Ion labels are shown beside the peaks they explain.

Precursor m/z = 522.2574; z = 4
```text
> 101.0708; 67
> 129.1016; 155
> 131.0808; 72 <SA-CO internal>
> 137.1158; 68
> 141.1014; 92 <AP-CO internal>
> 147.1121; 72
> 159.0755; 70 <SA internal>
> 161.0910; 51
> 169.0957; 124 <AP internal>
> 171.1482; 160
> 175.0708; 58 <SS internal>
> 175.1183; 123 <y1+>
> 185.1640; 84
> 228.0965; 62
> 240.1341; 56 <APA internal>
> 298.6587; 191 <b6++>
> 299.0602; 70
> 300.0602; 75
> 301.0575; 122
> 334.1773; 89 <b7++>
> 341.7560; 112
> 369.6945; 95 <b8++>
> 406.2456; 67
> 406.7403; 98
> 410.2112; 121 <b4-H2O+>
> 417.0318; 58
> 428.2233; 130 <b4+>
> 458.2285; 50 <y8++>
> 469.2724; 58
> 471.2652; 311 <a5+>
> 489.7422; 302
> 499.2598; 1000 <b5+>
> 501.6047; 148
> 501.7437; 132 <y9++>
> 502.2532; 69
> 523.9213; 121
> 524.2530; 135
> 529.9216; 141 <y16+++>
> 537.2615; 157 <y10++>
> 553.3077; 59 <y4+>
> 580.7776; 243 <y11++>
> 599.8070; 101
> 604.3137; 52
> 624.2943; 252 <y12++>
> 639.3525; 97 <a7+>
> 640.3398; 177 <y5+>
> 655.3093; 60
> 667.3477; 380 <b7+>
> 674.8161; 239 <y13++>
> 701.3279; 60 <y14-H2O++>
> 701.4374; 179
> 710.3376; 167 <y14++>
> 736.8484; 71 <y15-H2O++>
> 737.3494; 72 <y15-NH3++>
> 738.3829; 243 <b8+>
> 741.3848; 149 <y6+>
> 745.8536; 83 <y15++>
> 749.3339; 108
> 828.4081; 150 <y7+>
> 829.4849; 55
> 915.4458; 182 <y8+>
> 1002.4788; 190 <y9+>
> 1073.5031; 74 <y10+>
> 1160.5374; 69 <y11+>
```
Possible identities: {"RSPSAPAATSSASSSTSSYKR": "high"}
PTMs: none | Chemical formula: C84H140N28O34 | Calculated monoisotopic mass: 2085.0087 Da | Precursor error: -3.9 ppm | Neutral mass: 2085.000 Da

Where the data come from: Derived from Homo sapiens. Sample details: extract: whole proteome; method: triplex SILAC (light/medium/heavy), basic reversed-phase fractionation, Q Exactive; silac mix: light lenalidomide 1 uM, medium lenalidomide 10 uM, heavy DMSO; fraction: 23. The sample was digested using trypsin. Peptide fragmentation: HCD.